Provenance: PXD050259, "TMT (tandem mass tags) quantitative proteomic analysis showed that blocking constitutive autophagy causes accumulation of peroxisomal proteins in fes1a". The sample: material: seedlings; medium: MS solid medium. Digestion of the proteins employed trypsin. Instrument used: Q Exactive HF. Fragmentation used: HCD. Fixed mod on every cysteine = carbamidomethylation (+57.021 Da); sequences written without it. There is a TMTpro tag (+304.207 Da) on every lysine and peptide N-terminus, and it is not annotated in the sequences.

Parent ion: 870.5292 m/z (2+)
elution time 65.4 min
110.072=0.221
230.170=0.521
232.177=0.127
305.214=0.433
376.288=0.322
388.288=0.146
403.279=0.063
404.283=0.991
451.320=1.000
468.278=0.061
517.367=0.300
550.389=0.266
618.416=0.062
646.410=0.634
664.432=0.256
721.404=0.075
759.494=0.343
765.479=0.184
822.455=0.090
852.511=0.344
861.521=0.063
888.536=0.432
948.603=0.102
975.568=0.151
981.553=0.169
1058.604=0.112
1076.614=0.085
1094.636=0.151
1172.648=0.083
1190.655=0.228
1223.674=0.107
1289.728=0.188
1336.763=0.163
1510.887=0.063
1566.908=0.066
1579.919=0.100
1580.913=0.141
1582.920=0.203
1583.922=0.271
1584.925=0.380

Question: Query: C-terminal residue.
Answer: That is lysine (K).

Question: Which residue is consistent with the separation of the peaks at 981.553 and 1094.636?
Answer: Observed 113.083, residue mass 113.084, matched to leucine or isoleucine (L/I).

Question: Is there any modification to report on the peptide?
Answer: The answer is no.

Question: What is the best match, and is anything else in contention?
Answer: VLELESTNVK
Conf.: 90%
Could also be: -

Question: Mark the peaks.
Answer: 305.21: tag ion | 376.29: a1 | 404.28: b1 | 451.32: y1 | 517.37: b2 | 550.39: y2 | 618.42: a3 | 646.41: b3 | 664.43: y3 | 759.49: b4 | 765.48: y4 | 852.51: y5 | 861.52: precursor-H2O++ | 888.54: b5 | 975.57: b6 | 981.55: y6 | 1058.60: b7-H2O | 1076.61: b7 | 1094.64: y7 | 1172.65: b8-H2O | 1190.66: b8 | 1223.67: y8 | 1289.73: b9 | 1336.76: y9

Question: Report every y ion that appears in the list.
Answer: y1, y2, y3, y4, y5, y6, y7, y8 and y9.

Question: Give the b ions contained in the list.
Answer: b1, b2, b3, b4, b5, b6, b7, b8 and b9.

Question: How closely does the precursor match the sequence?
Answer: Error in ppm: +6.5 (calculated m/z 870.5236).

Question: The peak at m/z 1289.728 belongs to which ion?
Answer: Ion: b9. m/z: 1289.728. Corresponds to the first 9 residues (VLELESTNV), charge 1+.